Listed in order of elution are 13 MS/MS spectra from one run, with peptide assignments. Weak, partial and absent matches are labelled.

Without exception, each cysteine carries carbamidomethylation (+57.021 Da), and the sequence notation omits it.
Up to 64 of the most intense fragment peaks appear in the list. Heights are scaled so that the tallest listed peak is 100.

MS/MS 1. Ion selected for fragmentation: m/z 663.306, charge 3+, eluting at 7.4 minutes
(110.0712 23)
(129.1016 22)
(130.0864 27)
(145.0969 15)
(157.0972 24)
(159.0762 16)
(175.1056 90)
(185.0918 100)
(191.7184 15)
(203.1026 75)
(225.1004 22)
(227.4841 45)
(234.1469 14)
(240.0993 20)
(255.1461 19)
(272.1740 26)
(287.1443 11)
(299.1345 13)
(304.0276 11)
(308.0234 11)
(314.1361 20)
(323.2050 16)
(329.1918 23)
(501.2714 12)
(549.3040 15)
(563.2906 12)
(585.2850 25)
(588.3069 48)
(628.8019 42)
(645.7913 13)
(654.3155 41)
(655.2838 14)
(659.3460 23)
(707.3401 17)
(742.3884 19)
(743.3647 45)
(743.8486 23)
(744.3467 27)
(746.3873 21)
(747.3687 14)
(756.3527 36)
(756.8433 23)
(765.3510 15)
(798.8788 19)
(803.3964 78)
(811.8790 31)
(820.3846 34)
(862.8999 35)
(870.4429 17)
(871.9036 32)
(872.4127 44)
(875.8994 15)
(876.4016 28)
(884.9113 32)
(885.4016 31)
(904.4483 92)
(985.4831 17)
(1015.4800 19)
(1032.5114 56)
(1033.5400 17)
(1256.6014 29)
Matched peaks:
ion	m/z
y2 +PR	272.1740
y4 +TQ	501.2714
y5 +S	588.3069
y6 +A	659.3460
y7 +S	746.3873
y8 +G	803.3964
y9 +T	904.4483
y10 +Q	1032.5114
y11^2 +H	585.2850
y12 +S	1256.6014
y12^2	628.8019
b2 +TT	203.1026
y2-NH3	255.1461
y10-NH3	1015.4800
y15-NH3^2	820.3846
y16-NH3^2	884.9113
b2-H2O	185.0918
b3-H2O	314.1361
a2	175.1056
int(TG)	159.0762
int(SH)	225.1004
immonium H	110.0712
Putative peptide: TTEQ[Deamidated]DRSHQTGSASTQPR [55%] or TTEQDRSHQTGSASTQPR with an M+1 precursor [30%] or TTEQDRSHQ[Deamidated]TGSASTQPR [5%]
A deamidated peptide is hard to tell from a heavier isotope of the unmodified one.
Measured neutral mass: 1986.896 Da

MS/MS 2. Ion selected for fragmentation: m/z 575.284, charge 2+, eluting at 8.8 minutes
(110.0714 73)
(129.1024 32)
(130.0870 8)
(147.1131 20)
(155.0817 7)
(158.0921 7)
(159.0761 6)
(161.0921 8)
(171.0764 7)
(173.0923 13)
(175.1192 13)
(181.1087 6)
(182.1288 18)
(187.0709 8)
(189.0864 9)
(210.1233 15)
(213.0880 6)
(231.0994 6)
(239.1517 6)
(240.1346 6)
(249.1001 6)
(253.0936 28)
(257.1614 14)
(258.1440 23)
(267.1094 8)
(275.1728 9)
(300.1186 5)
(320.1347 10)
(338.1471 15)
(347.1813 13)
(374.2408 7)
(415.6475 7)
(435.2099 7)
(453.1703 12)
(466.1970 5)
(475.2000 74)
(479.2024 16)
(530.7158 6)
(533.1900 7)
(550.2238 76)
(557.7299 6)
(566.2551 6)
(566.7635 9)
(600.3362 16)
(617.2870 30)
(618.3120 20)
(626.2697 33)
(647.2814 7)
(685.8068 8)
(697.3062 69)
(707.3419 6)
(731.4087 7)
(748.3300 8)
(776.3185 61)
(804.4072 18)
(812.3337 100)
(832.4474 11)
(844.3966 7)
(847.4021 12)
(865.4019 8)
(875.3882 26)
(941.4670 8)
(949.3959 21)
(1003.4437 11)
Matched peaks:
ion	m/z
y1 +K	147.1131
y2 +Q	275.1728
y3 +V	374.2408
y5 +PE	600.3362
b4	550.2238
b5 +P	647.2814
b6 +E	776.3185
b7 +V	875.3882
b8 +Q	1003.4437
y1-H2O	129.1024
y1-NH3	130.0870
y2-H2O	257.1614
y2-NH3	258.1440
b4-NH3	533.1900
a6	748.3300
prec-NH3^2	566.7635
Putative peptide: RYDDPEVQK [80%] or something unlisted [20%]
Measured neutral mass: 1148.553 Da

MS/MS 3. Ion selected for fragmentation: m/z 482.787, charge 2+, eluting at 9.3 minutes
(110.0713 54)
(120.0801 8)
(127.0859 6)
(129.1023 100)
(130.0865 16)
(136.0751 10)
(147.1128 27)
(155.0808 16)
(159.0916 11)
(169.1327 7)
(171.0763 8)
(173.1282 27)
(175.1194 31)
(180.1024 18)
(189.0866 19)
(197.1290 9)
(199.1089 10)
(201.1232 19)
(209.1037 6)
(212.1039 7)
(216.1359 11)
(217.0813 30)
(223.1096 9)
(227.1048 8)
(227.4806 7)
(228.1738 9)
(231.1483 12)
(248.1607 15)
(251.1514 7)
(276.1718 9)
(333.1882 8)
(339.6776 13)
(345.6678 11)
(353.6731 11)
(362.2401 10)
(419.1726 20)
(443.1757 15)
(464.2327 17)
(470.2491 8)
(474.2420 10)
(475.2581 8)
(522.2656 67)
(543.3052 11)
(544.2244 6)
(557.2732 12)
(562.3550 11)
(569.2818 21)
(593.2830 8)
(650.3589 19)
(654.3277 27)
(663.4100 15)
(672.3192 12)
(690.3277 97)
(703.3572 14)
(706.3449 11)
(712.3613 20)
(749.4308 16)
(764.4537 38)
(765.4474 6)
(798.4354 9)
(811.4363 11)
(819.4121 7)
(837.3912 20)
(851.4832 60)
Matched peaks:
ion	m/z
y1 +K	147.1128
y3 +SK	362.2401
y5 +TV	562.3550
y6 +T	663.4100
y7 +T	764.4537
y8 +S	851.4832
b2 +IS	201.1232
y1-H2O	129.1023
y1-NH3	130.0865
a2	173.1282
Putative peptide: ISTTTVSKK [99%]
Bond coverage: 6 of 8
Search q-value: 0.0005
Measured neutral mass: 963.559 Da

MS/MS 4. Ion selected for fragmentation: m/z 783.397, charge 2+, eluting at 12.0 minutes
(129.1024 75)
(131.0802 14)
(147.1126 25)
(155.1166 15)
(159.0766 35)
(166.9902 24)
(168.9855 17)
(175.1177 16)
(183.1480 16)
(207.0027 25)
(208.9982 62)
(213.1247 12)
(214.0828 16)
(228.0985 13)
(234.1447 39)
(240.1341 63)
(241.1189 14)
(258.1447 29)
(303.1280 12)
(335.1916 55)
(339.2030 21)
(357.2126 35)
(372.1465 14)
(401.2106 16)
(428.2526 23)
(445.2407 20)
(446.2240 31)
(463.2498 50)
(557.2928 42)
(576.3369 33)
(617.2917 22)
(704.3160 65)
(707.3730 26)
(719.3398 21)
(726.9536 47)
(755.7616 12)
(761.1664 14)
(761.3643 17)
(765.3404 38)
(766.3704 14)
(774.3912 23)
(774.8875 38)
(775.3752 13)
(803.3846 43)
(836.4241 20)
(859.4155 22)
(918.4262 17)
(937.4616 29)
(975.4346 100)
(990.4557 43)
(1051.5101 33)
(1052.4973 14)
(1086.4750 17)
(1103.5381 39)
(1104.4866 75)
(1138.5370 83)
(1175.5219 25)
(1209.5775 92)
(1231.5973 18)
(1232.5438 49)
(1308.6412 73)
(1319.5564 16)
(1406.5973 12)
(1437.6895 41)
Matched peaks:
ion	m/z
y1 +K	147.1126
y2 +S	234.1447
y3 +T	335.1916
y4 +Q	463.2498
y5 +I	576.3369
y6 +M	707.3730
y7 +E	836.4241
y8 +T	937.4616
y9 +N	1051.5101
y10 +S	1138.5370
y11 +A	1209.5775
y12 +V	1308.6412
y13 +E	1437.6895
y13^2	719.3398
b2 +KE	258.1447
b3 +V	357.2126
b4 +A	428.2526
b8	859.4155
b9 +M	990.4557
b10 +I	1103.5381
b11 +Q	1231.5973
y1-H2O	129.1024
y4-H2O	445.2407
y4-NH3	446.2240
b2-H2O	240.1341
b2-NH3	241.1189
b3-H2O	339.2030
prec-H2O^2	774.3912
prec-NH3^2	774.8875
int(AS-CO)	131.0802
int(AS)	159.0766
int(SNT)	303.1280
Putative peptide: KEVASNTEMIQTSK [99%]
Bond coverage: 13 of 13
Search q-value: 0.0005
Measured neutral mass: 1564.779 Da

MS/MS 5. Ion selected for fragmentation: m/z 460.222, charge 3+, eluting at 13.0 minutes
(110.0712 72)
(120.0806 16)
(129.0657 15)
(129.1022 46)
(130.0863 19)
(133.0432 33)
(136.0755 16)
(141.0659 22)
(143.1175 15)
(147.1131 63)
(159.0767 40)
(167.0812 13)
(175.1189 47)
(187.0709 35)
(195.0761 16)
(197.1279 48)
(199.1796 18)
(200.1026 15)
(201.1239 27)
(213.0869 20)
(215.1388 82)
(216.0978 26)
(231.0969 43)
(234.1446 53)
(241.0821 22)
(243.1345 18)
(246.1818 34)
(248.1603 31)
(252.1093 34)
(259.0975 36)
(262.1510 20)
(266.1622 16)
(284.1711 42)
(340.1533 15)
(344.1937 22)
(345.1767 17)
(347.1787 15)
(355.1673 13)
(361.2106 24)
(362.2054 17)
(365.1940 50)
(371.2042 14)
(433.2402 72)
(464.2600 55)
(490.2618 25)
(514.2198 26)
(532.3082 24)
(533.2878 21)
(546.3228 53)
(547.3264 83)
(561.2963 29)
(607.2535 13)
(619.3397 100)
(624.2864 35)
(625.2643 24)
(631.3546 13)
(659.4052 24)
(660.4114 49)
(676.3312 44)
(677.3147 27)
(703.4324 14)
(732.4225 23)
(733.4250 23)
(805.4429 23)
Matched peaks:
ion	m/z
y1 +K	147.1131
y2 +H	284.1711
y3^2 +D	200.1026
y4 +N[Deamidated]	514.2198
b2 +HN	252.1093
b3 +I	365.1940
b4 +V	464.2600
b5 +C	624.2864
y1-H2O	129.1022
y1-NH3	130.0863
y2-H2O	266.1622
y5-NH3	625.2643
b3-H2O	347.1787
immonium H	110.0712
immonium C(cam)	133.0432
Putative peptide: HNIVCLQN[Deamidated]DHK [98%]
Bond coverage: 8 of 10
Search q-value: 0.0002
Measured neutral mass: 1377.644 Da

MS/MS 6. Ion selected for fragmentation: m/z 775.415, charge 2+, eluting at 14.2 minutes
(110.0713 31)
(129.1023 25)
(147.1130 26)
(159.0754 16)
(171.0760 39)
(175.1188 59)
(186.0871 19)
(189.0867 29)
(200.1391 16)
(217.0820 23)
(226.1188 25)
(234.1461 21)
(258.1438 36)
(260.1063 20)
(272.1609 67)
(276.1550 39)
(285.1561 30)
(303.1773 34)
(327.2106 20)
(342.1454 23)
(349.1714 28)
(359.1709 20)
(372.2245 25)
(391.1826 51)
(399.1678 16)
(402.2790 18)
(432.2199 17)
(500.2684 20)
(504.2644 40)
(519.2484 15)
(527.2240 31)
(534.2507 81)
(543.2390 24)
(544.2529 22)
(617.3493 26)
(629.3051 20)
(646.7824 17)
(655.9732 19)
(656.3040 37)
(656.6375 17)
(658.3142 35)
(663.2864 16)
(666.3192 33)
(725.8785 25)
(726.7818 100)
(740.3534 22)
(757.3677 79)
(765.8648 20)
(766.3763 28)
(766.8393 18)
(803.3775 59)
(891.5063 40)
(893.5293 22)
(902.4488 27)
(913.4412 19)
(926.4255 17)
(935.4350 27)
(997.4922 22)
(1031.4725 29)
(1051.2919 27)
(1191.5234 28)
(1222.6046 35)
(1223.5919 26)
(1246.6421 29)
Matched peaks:
ion	m/z
y1 +R	175.1188
y2 +Q	303.1773
y3 +E	432.2199
y5 +PE	658.3142
y8 +PLE	997.4922
y10 +PQ	1222.6046
b3 +VAR	327.2106
b8	891.5063
b11 +PEE	1246.6421
Putative peptide: VARPQPLEPEEQR with an M+1 precursor [99%]
Bond coverage: 6 of 12
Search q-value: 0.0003
Measured neutral mass: 1548.815 Da (M+1 peak)

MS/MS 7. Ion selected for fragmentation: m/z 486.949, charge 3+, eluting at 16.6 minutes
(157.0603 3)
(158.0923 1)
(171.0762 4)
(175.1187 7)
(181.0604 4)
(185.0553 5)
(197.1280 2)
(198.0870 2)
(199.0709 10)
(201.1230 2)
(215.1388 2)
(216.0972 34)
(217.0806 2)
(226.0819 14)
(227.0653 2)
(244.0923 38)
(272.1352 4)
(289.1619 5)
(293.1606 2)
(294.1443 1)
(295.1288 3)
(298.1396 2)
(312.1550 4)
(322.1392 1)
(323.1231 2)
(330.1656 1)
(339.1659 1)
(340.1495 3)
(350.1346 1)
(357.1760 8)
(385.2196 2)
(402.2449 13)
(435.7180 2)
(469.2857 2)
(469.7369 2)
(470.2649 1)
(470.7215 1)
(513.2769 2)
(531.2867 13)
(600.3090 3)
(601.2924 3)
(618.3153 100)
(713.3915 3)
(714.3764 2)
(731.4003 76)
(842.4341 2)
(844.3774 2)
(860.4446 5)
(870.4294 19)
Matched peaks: nothing assigned
Putative peptide: no peptide assigned
Measured neutral mass: 1457.825 Da

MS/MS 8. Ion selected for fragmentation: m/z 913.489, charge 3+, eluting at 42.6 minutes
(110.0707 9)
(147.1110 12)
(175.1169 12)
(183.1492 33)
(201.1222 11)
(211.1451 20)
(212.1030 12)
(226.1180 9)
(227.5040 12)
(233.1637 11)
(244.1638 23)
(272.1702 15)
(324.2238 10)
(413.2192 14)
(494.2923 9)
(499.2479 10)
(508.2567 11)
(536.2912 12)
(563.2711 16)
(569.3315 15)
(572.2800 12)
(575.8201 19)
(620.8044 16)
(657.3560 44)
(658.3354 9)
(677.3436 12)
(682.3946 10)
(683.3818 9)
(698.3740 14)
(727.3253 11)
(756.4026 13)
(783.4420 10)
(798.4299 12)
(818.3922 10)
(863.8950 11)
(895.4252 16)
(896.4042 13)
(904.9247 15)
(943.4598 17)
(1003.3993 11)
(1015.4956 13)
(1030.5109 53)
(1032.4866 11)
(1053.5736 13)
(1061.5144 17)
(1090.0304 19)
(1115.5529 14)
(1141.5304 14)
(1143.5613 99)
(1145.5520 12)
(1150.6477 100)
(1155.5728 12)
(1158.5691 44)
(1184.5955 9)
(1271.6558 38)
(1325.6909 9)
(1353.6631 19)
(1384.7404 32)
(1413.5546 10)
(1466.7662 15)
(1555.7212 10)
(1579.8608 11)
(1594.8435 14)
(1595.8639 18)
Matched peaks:
ion	m/z
y1 +R	175.1169
y3 +TH	413.2192
y6 +GLV	682.3946
y7 +T	783.4420
y8 +C	943.4598
y9 +S	1030.5109
y10 +Q	1158.5691
y11 +L	1271.6558
y12 +L	1384.7404
y14 +PI	1594.8435
b5	569.3315
b6 +E	698.3740
b9 +TDT	1015.4956
b9^2	508.2567
b10 +Q	1143.5613
b10^2	572.2800
b11^2 +P	620.8044
b12 +I	1353.6631
b12^2	677.3436
b13 +L	1466.7662
b14 +L	1579.8608
y4-H2O	494.2923
y10-NH3	1141.5304
b9-H2O^2	499.2479
b10-H2O^2	563.2711
a10	1115.5529
a12	1325.6909
int(VT)	201.1222
int(QP)	226.1180
int(PIL)	324.2238
immonium H	110.0707
Putative peptide: RLEGIETDTQPILLQSCTGLVTHR with an M+1 precursor [99%]
Bond coverage: 14 of 23
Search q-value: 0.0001
Measured neutral mass: 2737.445 Da (M+1 peak)

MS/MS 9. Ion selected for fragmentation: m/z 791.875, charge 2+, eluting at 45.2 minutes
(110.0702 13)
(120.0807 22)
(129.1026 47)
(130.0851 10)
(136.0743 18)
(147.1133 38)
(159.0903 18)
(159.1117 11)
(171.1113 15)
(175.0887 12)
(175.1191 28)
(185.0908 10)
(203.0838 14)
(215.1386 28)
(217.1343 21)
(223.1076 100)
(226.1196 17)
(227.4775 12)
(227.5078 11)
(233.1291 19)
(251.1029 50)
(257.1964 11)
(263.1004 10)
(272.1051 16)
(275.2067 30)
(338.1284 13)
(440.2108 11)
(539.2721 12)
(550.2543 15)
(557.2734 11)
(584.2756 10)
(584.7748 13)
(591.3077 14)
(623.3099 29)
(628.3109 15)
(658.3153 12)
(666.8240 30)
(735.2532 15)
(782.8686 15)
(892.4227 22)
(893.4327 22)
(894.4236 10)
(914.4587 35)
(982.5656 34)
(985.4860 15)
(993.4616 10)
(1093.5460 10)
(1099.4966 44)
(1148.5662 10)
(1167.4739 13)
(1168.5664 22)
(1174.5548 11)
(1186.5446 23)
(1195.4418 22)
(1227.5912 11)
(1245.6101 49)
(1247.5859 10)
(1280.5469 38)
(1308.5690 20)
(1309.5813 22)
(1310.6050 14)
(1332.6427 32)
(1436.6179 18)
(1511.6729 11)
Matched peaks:
ion	m/z
y1 +K	147.1133
y2 +K	275.2067
y8	985.4860
y9 +Y	1148.5662
y10 +P	1245.6101
y10^2	623.3099
y11 +S	1332.6427
y11^2	666.8240
b2 +SY	251.1029
b3 +S	338.1284
b10	1195.4418
b11 +I	1308.5690
b12 +K	1436.6179
y1-H2O	129.1026
y1-NH3	130.0851
y2-H2O	257.1964
y10-H2O	1227.5912
y11-NH3^2	658.3153
a2	223.1076
a11	1280.5469
prec-H2O^2	782.8686
immonium Y	136.0743
b11+i	1309.5813
Putative peptide: SYSPYDMLESIKK plus a sodium ion in place of a proton (+21.982 Da), site not determined [90%]
Measured neutral mass: 1581.735 Da

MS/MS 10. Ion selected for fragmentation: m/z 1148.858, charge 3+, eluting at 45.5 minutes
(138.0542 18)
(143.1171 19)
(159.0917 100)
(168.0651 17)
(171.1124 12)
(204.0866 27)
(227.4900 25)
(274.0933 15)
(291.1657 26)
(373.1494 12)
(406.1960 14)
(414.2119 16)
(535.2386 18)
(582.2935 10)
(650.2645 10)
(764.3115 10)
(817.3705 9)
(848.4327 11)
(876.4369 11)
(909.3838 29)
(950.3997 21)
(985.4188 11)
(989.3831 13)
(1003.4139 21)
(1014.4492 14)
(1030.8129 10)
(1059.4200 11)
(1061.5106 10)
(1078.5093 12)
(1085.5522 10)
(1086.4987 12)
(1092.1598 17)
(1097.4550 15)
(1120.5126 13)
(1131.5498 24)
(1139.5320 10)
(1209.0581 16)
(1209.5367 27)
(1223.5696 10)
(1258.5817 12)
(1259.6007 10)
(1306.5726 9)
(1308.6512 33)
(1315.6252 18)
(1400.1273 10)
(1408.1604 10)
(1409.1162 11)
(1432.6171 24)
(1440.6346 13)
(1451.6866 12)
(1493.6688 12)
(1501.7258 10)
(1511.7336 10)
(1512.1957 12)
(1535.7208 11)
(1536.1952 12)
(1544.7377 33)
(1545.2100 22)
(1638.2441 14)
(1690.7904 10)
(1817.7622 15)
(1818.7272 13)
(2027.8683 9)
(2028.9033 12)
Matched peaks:
ion	m/z
y3 +GSK	291.1657
y4 +N[Deamidated]	406.1960
y5 +E	535.2386
y6 +D	650.2645
y7 +N	764.3115
y8 +W	950.3997
y9 +F	1097.4550
y12 +PTH	1432.6171
y15 +PCQ	1817.7622
y15^2	909.3838
y17 +PL	2027.8683
y17^2	1014.4492
y18^2 +K	1078.5093
y20^2 +CT	1209.0581
y21^2 +V	1258.5817
y24^2 +GEL	1408.1604
y25^2 +S	1451.6866
y28^3 +WGE	1092.1598
b2 +AV	171.1124
b4 +WG	414.2119
y19-NH3^2	1120.5126
y27-NH3^2	1536.1952
a2	143.1171
int(WGE)	373.1494
immonium W	159.0917
Putative peptide: AVWGESGELVCTKPLPCQPTHFWNDEN[Deamidated]GSK [98%]
Bond coverage: 17 of 29
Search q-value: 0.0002
Measured neutral mass: 3443.552 Da

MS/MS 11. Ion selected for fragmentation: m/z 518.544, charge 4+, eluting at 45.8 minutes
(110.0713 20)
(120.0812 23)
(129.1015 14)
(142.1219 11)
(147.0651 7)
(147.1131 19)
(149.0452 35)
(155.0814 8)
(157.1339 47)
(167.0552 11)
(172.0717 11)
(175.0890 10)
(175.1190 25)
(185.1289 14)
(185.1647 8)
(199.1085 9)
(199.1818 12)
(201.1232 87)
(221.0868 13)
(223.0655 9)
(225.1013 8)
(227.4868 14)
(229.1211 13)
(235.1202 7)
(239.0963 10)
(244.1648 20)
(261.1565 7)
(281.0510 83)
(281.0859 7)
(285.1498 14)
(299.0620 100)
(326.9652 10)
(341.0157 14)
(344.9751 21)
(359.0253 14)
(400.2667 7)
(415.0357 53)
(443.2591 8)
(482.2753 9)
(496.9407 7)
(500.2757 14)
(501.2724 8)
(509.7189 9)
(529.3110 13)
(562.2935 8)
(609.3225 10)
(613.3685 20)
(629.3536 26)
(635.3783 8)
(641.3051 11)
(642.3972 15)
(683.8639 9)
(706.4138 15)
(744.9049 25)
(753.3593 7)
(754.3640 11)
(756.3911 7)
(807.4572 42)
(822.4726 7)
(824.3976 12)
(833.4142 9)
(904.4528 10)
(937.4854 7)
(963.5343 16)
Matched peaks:
ion	m/z
y1 +R	175.1190
y3 +KP	400.2667
y4 +E	529.3110
y5 +I	642.3972
y8 +PSH	963.5343
y8^2	482.2753
y12^2	744.9049
y12^3	496.9407
y16^3	629.3536
b2 +AL	185.1289
a2	157.1339
immonium H	110.0713
immonium F	120.0812
Putative peptide: ALGNLLHFLQPSHIEKPR with an M+1 precursor [65%] or ALGN[Deamidated]LLHFLQPSHIEKPR [20%] or something unlisted [15%]
A deamidated peptide is hard to tell from a heavier isotope of the unmodified one.
Measured neutral mass: 2070.147 Da (M+1 peak)

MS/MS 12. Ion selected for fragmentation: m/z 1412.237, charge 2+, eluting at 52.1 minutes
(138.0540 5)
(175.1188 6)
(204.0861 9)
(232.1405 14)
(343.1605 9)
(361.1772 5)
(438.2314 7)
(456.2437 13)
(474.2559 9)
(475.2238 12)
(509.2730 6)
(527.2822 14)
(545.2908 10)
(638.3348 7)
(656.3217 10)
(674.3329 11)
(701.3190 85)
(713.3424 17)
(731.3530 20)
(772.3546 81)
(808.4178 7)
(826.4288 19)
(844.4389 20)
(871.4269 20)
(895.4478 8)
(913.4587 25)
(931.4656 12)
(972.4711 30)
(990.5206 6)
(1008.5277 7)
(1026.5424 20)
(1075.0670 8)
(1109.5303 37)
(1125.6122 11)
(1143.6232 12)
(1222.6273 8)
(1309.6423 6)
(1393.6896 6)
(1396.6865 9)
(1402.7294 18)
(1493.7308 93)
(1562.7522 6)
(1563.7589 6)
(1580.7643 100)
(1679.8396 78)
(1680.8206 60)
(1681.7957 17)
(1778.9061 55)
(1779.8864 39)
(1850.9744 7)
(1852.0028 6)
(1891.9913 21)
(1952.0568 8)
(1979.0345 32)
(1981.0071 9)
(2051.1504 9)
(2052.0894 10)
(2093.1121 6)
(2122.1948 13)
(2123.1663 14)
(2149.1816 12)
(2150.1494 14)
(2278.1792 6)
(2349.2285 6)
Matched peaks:
ion	m/z
y1 +R	175.1188
y2 +G	232.1405
y4 +NE	475.2238
y6 +PE	701.3190
y7 +A	772.3546
y8 +V	871.4269
y9 +T	972.4711
y10 +H	1109.5303
y11 +I	1222.6273
y12 +S	1309.6423
y13 +S	1396.6865
y14 +P	1493.7308
y15 +S	1580.7643
y16 +V	1679.8396
y17 +V	1778.9061
y18 +L	1891.9913
y19 +S	1979.0345
y21^2 +GL	1075.0670
y22 +E	2278.1792
y23 +A	2349.2285
b4	361.1772
b5 +L	474.2559
b6 +A	545.2908
b7 +E	674.3329
b8 +G	731.3530
b9 +L	844.4389
b10 +S	931.4656
b12 +LV	1143.6232
b19	1850.9744
b20 +T	1952.0568
y15-H2O	1562.7522
y15-NH3	1563.7589
b4-H2O	343.1605
b5-H2O	456.2437
b6-H2O	527.2822
b7-H2O	656.3217
b8-H2O	713.3424
b9-H2O	826.4288
b10-H2O	913.4587
b11-H2O	1026.5424
b12-H2O	1125.6122
prec-H2O^2	1402.7294
Putative peptide: TATSLAEGLSLVVSPSSIHTVAPENEGR with an M+1 precursor [99%]
Bond coverage: 22 of 27
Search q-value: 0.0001
Measured neutral mass: 2822.459 Da (M+1 peak)

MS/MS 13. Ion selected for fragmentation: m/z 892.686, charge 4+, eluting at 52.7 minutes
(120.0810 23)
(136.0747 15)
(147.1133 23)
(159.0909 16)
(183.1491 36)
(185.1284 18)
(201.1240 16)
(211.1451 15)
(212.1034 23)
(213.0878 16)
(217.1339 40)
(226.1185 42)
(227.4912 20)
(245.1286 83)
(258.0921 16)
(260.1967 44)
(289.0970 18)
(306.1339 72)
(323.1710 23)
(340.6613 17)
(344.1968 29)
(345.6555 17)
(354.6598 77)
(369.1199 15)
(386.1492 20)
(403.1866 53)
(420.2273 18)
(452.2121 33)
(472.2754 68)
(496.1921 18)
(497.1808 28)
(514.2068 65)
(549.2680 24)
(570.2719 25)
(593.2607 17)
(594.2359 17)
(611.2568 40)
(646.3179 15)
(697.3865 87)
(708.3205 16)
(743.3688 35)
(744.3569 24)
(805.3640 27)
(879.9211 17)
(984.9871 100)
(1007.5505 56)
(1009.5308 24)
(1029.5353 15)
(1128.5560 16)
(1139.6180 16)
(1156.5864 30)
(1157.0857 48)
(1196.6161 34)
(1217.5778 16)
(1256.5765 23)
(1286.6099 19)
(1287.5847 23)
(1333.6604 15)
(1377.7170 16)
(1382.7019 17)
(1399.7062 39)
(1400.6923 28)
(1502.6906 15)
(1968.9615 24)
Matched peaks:
ion	m/z
y1 +K	147.1133
y2 +I	260.1967
y4 +PD	472.2754
y6 +PQ	697.3865
y9 +PNV	1007.5505
y12 +PCL	1377.7170
y15^2 +TEE[Cation:Na]	879.9211
y17 +PI	1968.9615
y17^2	984.9871
y20^2 +PFV	1156.5864
y23^2 +PQE	1333.6604
b2 +QP	226.1185
b3 +C	386.1492
b4 +Q	514.2068
b5 +P	611.2568
b7 +PP	805.3640
b11	1256.5765
b3-NH3	369.1199
b4-H2O	496.1921
b4-NH3	497.1808
b5-NH3	594.2359
int(PI-CO)	183.1491
int(PI)	211.1451
int(PN)	212.1034
int(PD)	213.0878
int(PF-CO)	217.1339
int(PF)	245.1286
int(PC)	258.0921
int(CQ)	289.0970
int(QPP)	323.1710
int(PFV)	344.1968
int(PPQE)	452.2121
int(PPPQE)	549.2680
int(PPPPQE)	646.3179
immonium F	120.0810
y20^2+i	1157.0857
Putative peptide: QPCQPPPPPQEPFVPITEEPCLPNVPQPDIK, carrying a sodium ion in place of a proton (+21.982 Da) at an undetermined site [85%] or something unlisted [15%]
Measured neutral mass: 3566.715 Da

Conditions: The sample derives from Bos taurus. Sample details: strain: Holstein; material: rumen epithelium. The protein sample was treated with trypsin for digestion. MS instrument: Q Exactive HF | fragmentation: HCD.